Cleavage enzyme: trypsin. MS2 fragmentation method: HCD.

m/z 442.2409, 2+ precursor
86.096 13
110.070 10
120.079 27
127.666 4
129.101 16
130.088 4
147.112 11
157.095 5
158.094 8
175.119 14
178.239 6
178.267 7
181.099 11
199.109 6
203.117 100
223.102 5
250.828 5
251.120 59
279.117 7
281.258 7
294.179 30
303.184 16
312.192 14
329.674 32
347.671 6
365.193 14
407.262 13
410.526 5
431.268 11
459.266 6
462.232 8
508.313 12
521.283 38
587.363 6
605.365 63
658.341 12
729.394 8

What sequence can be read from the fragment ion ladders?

A neutral mass of 882.467 Da follows from the precursor at m/z 442.2409 with charge 2+.

Series: y; read from: C-terminus; start: water plus a proton (19.018):
y1 147.112: +128.094 = K
y2 294.179: +147.067 = F
y3 407.262: +113.083 = L/I
y4 508.313: +101.051 = T
y5 605.365: +97.052 = P
Going from the last y ion to the whole peptide (MH+): 278.11 = a gap, perhaps D + Y, or F + M

Reading, N- to C-terminus: [278.11]PTLFK (unresolved stretches are given as masses). L stands for leucine or isoleucine, which have the same mass.

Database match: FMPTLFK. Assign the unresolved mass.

The gap of 278.11 is FM, calculated 278.109.
Calculated mass 882.467 Da; observed 882.467 Da.

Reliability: 99%
Explained peaks: y1+ 147.112, y2+ 294.179, y3+ 407.262, y4+ 508.313, y5+ 605.365, y5++ 303.184, b2+ 279.117, y1-H2O+ 129.101, y1-NH3+ 130.088, y5-H2O+ 587.363, a2+ 251.120, internal PT 199.109, internal PTL 312.192, imm. L/I 86.096, imm. F 120.079